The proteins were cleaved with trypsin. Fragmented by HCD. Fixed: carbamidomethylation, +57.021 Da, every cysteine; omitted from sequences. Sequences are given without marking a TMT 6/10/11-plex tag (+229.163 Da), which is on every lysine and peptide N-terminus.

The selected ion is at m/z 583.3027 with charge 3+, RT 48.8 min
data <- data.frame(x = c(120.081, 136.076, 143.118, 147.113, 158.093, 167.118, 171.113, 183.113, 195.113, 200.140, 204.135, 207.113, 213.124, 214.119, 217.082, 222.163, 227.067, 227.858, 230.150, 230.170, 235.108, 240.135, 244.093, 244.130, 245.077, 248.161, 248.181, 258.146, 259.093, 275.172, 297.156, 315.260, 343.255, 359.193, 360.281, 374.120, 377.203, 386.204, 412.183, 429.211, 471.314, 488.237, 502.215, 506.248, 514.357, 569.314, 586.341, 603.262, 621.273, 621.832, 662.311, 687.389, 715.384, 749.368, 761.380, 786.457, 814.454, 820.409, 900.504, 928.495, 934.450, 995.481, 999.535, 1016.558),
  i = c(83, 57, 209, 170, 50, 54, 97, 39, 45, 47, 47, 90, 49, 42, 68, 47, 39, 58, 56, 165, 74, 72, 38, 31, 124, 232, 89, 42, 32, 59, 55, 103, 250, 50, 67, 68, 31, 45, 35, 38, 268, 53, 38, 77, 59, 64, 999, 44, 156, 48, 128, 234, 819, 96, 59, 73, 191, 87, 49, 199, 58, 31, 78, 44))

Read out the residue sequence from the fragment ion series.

Neutral mass 1746.886 Da (precursor m/z 583.3027, 3+).

Here is the b series, read from the N-terminus and starting from a proton (1.007):
b1 343.255: +342.248 = L/I with the terminal +229.16
b2 471.314: +128.059 = Q
b3 586.341: +115.027 = D
b4 715.384: +129.043 = E
b5 814.454: +99.070 = V
b6 928.495: +114.041 = N
b7 999.535: +71.040 = A
Remainder from the last b ion to MH+ minus water: 730.35 = residues not identified by this step

Partial sequence: LQDEVNA{730.35}. L is written for L/I.

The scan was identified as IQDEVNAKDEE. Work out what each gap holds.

730.35: K[TMT6plex]DEE, 730.370 by calculation
The peptide's calculated mass is 1746.904 Da.

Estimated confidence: 0.90
Peak assignments:
b1 343.255
b2 471.314
b3 586.341
b4 715.384
b5 814.454
b6 928.495
b7 999.535
y2-H2O 259.093
y3-H2O 374.120
b3-NH3 569.314
a1 315.260
a4 687.389
a5 786.457
a6 900.504
VN internal 214.119
DE-CO internal 217.082
DE-H2O internal 227.067
QD internal 244.093
DE internal 245.077
tag ion 230.170